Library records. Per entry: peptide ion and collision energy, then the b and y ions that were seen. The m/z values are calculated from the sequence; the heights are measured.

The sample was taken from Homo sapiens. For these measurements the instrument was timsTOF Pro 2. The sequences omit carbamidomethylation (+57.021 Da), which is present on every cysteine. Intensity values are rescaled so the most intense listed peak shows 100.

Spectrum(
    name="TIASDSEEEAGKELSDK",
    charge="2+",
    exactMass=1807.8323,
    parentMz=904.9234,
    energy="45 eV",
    peaks=[(833.352, 100, "b(8)"), (462.256, 95, "y(4)"), (1523.671, 90, "y(14)"), (591.298, 85, "y(5)"), (1347.591, 80, "b(13)"), (719.393, 79, "y(6)"), (776.415, 76, "y(7)"), (349.172, 47, "y(3)"), (847.452, 45, "y(8)"), (1105.537, 38, "y(10)"), (1033.432, 37, "b(10)"), (1594.708, 32, "y(15)"), (1234.580, 30, "y(11)"), (1090.453, 9, "b(11)")]
)

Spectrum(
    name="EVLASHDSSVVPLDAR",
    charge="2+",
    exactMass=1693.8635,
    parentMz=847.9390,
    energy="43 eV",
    peaks=[(1058.548, 100, "y(10)"), (246.156, 89, "y(2)"), (571.320, 87, "y(5)"), (839.389, 83, "b(8)"), (856.489, 71, "y(8)"), (1195.607, 67, "y(11)"), (1025.490, 57, "b(10)"), (670.388, 54, "y(6)"), (500.271, 51, "b(5)"), (752.357, 45, "b(7)"), (1449.722, 42, "b(14)"), (1124.558, 39, "b(11)"), (1282.639, 32, "y(12)"), (943.521, 30, "y(9)"), (637.330, 29, "b(6)"), (769.457, 29, "y(7)"), (1466.760, 27, "y(14)")]
)

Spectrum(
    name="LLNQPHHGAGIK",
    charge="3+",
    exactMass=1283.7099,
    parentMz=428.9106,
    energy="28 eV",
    peaks=[(529.778, 100, "y(10)²⁺"), (408.727, 91, "y(8)²⁺"), (586.320, 88, "y(11)²⁺"), (360.201, 75, "y(7)²⁺"), (582.336, 56, "y(6)"), (260.197, 55, "y(2)"), (897.469, 51, "b(8)"), (445.277, 47, "y(5)"), (1025.528, 46, "b(10)"), (719.395, 40, "y(7)"), (1058.549, 40, "y(10)"), (816.448, 18, "y(8)")]
)

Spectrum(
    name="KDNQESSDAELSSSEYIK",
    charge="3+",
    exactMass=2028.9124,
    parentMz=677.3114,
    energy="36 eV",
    peaks=[(926.483, 100, "y(8)"), (813.399, 93, "y(7)"), (652.784, 79, "b(12)²⁺"), (726.367, 77, "y(6)"), (975.401, 73, "b(9)"), (639.335, 64, "y(5)"), (488.204, 62, "b(9)²⁺"), (486.231, 58, "b(4)"), (739.816, 57, "b(14)²⁺"), (407.203, 54, "y(7)²⁺"), (621.298, 54, "y(11)²⁺"), (358.172, 51, "b(3)"), (452.686, 51, "b(8)²⁺"), (1126.563, 49, "y(10)"), (904.364, 46, "b(8)"), (1217.528, 45, "b(11)"), (615.273, 43, "b(5)"), (1104.444, 42, "b(10)"), (789.337, 41, "b(7)"), (1241.590, 39, "y(11)"), (708.330, 38, "y(13)²⁺"), (702.305, 36, "b(6)"), (1055.526, 27, "y(9)")]
)

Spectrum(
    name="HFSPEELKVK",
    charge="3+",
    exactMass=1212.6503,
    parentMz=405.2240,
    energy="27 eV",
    peaks=[(364.156, 100, "b(6)²⁺"), (421.753, 89, "y(7)²⁺"), (598.262, 75, "b(5)"), (374.276, 72, "y(3)"), (745.445, 68, "y(6)"), (487.360, 65, "y(4)"), (616.403, 62, "y(5)"), (246.181, 52, "y(2)"), (727.305, 45, "b(6)"), (372.167, 44, "b(3)")]
)

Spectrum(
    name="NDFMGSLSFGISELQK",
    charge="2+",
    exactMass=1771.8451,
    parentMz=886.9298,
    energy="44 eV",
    peaks=[(1265.674, 100, "y(12)"), (377.146, 94, "b(3)"), (921.504, 64, "y(8)"), (230.077, 61, "b(2)"), (1008.536, 59, "y(9)"), (275.171, 51, "y(2)"), (774.436, 48, "y(7)"), (1121.620, 47, "y(10)"), (604.330, 42, "y(5)"), (1169.530, 41, "b(11)"), (652.240, 37, "b(6)"), (565.208, 33, "b(5)"), (1208.652, 33, "y(11)"), (508.186, 32, "b(4)"), (1396.714, 30, "y(13)"), (517.298, 28, "y(4)"), (388.255, 27, "y(3)"), (1543.782, 25, "y(14)"), (1056.446, 22, "b(10)"), (717.414, 19, "y(6)"), (765.324, 14, "b(7)"), (1498.688, 11, "b(14)"), (852.356, 5, "b(8)")]
)

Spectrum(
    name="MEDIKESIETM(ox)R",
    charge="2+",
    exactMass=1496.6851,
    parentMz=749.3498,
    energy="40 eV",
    peaks=[(881.403, 100, "y(7)"), (617.296, 94, "b(5)"), (489.201, 89, "b(4)"), (752.361, 73, "y(6)"), (833.371, 67, "b(7)"), (746.339, 63, "b(6)"), (552.245, 61, "y(4)"), (376.117, 60, "b(3)"), (1323.581, 55, "b(11)"), (1009.498, 54, "y(8)"), (1237.609, 45, "y(10)"), (423.202, 21, "y(3)")]
)

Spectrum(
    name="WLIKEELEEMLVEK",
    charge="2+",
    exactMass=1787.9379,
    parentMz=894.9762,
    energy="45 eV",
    peaks=[(877.434, 100, "y(7)"), (619.348, 86, "y(5)"), (413.255, 82, "b(3)"), (670.392, 81, "b(5)"), (1041.562, 74, "b(8)"), (1489.782, 68, "y(12)"), (912.519, 62, "b(7)"), (300.171, 52, "b(2)"), (375.224, 51, "y(3)"), (799.435, 48, "b(6)"), (1248.603, 48, "y(10)"), (748.391, 42, "y(6)"), (1170.604, 38, "b(9)"), (1414.729, 34, "b(11)"), (1119.560, 27, "y(9)"), (1301.645, 11, "b(10)"), (990.518, 10, "y(8)"), (1376.698, 10, "y(11)")]
)

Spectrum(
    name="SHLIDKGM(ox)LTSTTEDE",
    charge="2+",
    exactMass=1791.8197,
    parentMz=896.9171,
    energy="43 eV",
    peaks=[(338.182, 100, "b(3)"), (566.293, 100, "b(5)"), (751.410, 93, "b(7)"), (451.266, 85, "b(4)"), (1568.736, 76, "y(14)"), (1300.657, 72, "b(12)"), (681.257, 70, "y(6)"), (493.178, 63, "y(4)"), (782.305, 63, "y(7)"), (392.130, 56, "y(3)"), (898.445, 54, "b(8)"), (1011.529, 51, "b(9)"), (1342.568, 51, "y(12)"), (895.389, 50, "y(8)"), (1401.704, 50, "b(13)"), (1455.652, 41, "y(13)"), (225.098, 29, "b(2)"), (1227.541, 26, "y(11)"), (694.388, 24, "b(6)"), (1112.577, 13, "b(10)")]
)

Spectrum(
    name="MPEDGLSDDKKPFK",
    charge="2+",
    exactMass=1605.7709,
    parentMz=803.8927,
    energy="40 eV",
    peaks=[(473.170, 100, "b(4)"), (960.362, 99, "b(9)"), (391.234, 95, "y(3)"), (1378.685, 91, "y(12)"), (1088.456, 78, "b(10)"), (643.276, 70, "b(6)"), (964.510, 64, "y(8)"), (647.424, 60, "y(5)"), (1134.615, 59, "y(10)"), (845.335, 54, "b(8)"), (1077.594, 52, "y(9)"), (1216.551, 51, "b(11)"), (530.192, 44, "b(5)"), (762.451, 13, "y(6)")]
)

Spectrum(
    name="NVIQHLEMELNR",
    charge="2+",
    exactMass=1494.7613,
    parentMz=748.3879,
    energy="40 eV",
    peaks=[(327.203, 100, "b(3)"), (662.329, 90, "y(5)"), (904.456, 82, "y(7)"), (965.487, 79, "b(8)"), (289.162, 74, "y(2)"), (791.372, 67, "y(6)"), (455.261, 63, "b(4)"), (1282.657, 62, "y(10)"), (1169.573, 60, "y(9)"), (402.246, 47, "y(3)"), (592.320, 45, "b(5)"), (705.404, 43, "b(6)"), (531.289, 42, "y(4)"), (1041.515, 34, "y(8)"), (1094.530, 30, "b(9)"), (1321.657, 11, "b(11)"), (214.119, 10, "b(2)")]
)

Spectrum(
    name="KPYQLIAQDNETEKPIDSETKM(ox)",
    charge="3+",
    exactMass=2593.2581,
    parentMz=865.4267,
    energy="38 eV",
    peaks=[(647.813, 100, "y(11)²⁺"), (395.196, 90, "y(3)"), (726.297, 86, "y(6)"), (1185.062, 86, "y(20)²⁺"), (934.991, 85, "b(16)²⁺"), (532.768, 80, "y(9)²⁺"), (1103.531, 80, "y(19)²⁺"), (468.721, 76, "y(8)²⁺"), (1151.066, 74, "b(20)²⁺"), (769.356, 73, "y(13)²⁺"), (926.417, 71, "y(16)²⁺"), (1100.542, 71, "b(19)²⁺"), (1171.611, 70, "b(10)"), (878.449, 69, "b(15)²⁺"), (829.923, 60, "b(14)²⁺"), (992.505, 54, "b(17)²⁺"), (765.875, 51, "b(13)²⁺"), (942.541, 51, "b(8)"), (743.445, 50, "b(6)"), (1215.113, 50, "b(21)²⁺"), (407.745, 49, "b(7)²⁺"), (1233.589, 44, "y(21)²⁺"), (839.382, 42, "y(7)"), (814.482, 40, "b(7)"), (890.899, 40, "y(15)²⁺"), (1300.653, 40, "b(11)"), (936.434, 35, "y(8)"), (1537.705, 34, "y(13)"), (1064.529, 33, "y(9)"), (630.361, 31, "b(5)"), (611.271, 22, "y(5)"), (1057.568, 16, "b(9)"), (1193.572, 15, "y(10)")]
)